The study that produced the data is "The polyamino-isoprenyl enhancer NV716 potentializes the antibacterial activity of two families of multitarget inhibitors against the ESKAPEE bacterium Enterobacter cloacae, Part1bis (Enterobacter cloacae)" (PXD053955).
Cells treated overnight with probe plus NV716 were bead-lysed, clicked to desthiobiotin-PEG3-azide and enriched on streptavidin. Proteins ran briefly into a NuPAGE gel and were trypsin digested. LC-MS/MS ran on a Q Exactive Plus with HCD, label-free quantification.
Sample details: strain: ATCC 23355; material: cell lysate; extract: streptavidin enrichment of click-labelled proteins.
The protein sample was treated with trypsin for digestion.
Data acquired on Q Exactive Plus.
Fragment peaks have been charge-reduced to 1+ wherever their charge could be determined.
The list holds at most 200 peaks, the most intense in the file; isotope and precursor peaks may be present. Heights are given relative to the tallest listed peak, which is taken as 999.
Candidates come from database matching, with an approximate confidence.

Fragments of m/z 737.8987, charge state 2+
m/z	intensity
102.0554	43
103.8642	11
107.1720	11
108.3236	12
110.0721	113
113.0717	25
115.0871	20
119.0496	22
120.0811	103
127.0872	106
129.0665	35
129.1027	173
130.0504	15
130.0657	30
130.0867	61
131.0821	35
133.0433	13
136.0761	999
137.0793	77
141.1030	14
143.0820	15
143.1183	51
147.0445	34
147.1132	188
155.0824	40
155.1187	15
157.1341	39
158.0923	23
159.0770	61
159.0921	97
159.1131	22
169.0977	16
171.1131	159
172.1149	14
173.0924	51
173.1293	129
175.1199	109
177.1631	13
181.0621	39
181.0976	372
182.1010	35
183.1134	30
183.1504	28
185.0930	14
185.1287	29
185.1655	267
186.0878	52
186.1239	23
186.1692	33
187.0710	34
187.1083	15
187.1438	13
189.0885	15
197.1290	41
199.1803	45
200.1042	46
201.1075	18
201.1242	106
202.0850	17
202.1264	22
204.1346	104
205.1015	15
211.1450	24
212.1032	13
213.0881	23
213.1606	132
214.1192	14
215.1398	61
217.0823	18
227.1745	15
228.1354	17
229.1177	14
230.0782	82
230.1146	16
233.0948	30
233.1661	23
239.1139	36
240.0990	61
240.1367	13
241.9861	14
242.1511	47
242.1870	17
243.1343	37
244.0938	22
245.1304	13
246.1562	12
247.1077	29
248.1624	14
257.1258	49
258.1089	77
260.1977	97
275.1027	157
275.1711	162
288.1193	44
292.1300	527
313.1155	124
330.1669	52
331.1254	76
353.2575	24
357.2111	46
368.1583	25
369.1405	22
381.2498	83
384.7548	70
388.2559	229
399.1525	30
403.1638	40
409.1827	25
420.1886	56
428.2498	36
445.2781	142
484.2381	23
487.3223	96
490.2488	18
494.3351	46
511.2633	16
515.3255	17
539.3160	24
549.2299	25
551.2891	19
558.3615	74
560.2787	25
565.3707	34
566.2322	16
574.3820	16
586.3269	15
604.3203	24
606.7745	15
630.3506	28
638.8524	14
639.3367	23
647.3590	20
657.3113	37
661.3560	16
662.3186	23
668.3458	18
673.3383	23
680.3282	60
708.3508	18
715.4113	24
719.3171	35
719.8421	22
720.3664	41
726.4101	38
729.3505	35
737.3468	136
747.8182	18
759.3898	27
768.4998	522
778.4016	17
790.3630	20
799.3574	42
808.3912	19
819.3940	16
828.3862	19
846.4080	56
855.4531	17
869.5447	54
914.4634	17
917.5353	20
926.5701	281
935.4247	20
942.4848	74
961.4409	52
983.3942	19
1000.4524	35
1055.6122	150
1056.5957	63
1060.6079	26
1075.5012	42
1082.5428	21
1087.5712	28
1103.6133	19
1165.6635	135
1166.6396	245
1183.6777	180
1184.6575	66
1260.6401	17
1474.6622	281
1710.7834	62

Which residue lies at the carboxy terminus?
That is lysine (K).

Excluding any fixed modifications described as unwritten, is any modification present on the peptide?
No modifications to list.

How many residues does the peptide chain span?
14 residues long.

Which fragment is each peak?
imm E 102.0554
internal AG 129.0665
y1-18 129.1027
y1-17 130.0867
internal GT-28 131.0821
imm Y 136.0761
imm Y iso1 137.0793
internal AV-28 143.1183
y1 147.1132
internal LA-28 157.1341
internal GT 159.0770
internal AV 171.1131
internal AV iso1 172.1149
internal PL-28 183.1504
internal LA 185.1287
internal VI-28 185.1655
y2-18 186.1239
internal VI-28 iso1 186.1692
internal EG 187.0710
y2-17 187.1083
y2 204.1346
internal PL 211.1450
internal VI 213.1606
internal QE-28 230.1146
internal QE-18 240.0990
internal IAG 242.1511
internal QQ 257.1258
internal QE 258.1089
b2-17 275.1027
y3 275.1711
internal EGT 288.1193
b2 292.1300
internal PLAV 381.2498
y8^2 384.7548
y4 388.2559
b3-17 403.1638
b3 420.1886
y5 487.3223
internal PLAVI 494.3351
b4 549.2299
y6 558.3615
internal PLAVIA 565.3707
y13-18^2 647.3590
y8 768.4998
y9 869.5447
y10 926.5701
y11 1055.6122
y12-18 1165.6635
y12-17 1166.6396
y12 1183.6777

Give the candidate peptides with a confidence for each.
YQQEGTPLAVIAGK 0.99